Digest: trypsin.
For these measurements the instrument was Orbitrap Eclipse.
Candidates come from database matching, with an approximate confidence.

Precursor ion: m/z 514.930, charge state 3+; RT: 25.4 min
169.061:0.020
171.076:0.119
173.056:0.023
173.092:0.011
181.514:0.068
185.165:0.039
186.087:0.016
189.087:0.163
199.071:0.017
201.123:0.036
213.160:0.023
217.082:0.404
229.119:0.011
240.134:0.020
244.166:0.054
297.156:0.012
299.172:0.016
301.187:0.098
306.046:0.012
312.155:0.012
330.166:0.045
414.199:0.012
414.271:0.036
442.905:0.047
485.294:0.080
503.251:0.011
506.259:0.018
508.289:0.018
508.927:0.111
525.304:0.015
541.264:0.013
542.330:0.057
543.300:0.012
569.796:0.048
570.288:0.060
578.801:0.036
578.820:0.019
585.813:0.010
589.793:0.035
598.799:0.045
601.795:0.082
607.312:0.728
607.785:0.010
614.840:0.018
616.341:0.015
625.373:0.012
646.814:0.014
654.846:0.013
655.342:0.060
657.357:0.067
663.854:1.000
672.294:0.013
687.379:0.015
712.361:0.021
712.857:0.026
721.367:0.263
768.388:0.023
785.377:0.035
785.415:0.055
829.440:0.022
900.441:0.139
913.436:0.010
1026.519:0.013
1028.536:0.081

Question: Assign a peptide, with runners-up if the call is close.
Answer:
- TDLGQKDQDQLGPK | confident, 99%

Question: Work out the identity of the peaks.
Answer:
y2: 244.17
y3: 301.19
y4: 414.27
y5: 542.33
y6: 657.36
y7: 785.42
y8: 900.44
y9: 1028.54
y10++: 578.80
y11++: 607.31
y12++: 663.85
y12+++: 442.91
y13++: 721.37
b2: 217.08
b3: 330.17
y5-NH3: 525.30
y7-NH3: 768.39
y9-NH3++: 506.26
y10-H2O++: 569.80
y10-NH3++: 570.29
y11-NH3++: 598.80
y12-H2O++: 654.85
y12-NH3++: 655.34
y13-H2O++: 712.36
y13-NH3++: 712.86
b2-H2O: 199.07
b3-H2O: 312.16
a2: 189.09
precursor-H2O+++: 508.93
int. GQ: 186.09
int. DL-CO: 201.12
int. DL: 229.12
int. LGQ: 299.17
int. DLGQ: 414.20